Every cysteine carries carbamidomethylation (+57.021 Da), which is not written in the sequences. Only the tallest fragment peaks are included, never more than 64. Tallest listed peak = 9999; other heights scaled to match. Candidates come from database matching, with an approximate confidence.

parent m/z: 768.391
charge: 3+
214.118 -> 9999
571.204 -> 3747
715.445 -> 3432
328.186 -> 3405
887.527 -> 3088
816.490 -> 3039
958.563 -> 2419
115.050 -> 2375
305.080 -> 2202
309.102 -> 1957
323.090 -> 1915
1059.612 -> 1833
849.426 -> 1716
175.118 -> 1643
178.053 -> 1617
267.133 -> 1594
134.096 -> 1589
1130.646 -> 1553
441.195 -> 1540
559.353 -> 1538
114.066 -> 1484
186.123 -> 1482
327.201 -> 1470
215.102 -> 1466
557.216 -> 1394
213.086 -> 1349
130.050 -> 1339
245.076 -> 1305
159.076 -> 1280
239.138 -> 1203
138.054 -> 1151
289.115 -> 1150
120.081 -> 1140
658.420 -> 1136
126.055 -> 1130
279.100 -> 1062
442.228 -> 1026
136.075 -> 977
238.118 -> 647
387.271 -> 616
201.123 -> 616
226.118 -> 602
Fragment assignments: 175.118 y(1) +R, 387.271 y(3) +VI, 559.353 y(5) +AT, 658.420 y(6) +V, 715.445 y(7) +G, 816.490 y(8) +T, 887.527 y(9) +A, 958.563 y(10) +A, 1059.612 y(11) +T, 1130.646 y(12) +A, 115.050 b(1) +(carb)-A, 214.118 b(2) +V, 327.201 b(3) +L, 442.228 b(4) +D, 186.123 a(2), 159.076 internal TG, 201.123 internal TV, 215.102 internal DV, 245.076 internal DE, 328.186 internal VLD
Assignment: (carb)-AVLDVDETGTEATAATGVATVIR - 85% or something unlisted - 15%
Formula: C96H163N27O38
Backbone bonds with an ion: 14 of 22
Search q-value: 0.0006

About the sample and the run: Taxon: Rattus norvegicus. Experimental condition: method: nanoLC-MS/MS, data-dependent acquisition, label-free. The proteins were cleaved with trypsin.